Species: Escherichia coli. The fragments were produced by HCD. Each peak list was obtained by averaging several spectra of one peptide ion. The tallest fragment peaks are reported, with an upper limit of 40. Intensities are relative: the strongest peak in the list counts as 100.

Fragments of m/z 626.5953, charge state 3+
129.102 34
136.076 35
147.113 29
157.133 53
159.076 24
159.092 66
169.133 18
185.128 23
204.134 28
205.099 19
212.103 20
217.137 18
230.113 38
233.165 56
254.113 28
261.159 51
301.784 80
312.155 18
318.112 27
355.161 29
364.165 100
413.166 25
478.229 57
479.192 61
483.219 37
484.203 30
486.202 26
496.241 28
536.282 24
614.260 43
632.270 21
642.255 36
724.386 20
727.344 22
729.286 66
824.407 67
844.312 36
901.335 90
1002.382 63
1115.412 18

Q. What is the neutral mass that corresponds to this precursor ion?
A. Result 1876.764 Da; calc: (m/z − 1.00728) × 3.

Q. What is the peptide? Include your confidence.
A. QSVDAMLMTGDSYDC(+57.02)GK - confident, 99%

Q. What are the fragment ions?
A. 364.165 y3 | 901.335 y8 | 729.286 y6 | 1002.382 y9 | 479.192 y4 | 614.260 b6-H2O | 483.219 b5-H2O | 844.312 y7 | 642.255 y5 | 136.076 immonium Y | 129.102 y1-H2O | 484.203 b5-NH3 | 147.113 y1 | 204.134 y2 | 318.112 internal-DAM | 413.166 b4-NH3 | 159.076 internal-TG | 727.344 b7-H2O | 632.270 b6 | 1115.412 y10-H2O

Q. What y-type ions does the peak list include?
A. y1, y2, y3, y4, y5, y6, y7, y8 and y9.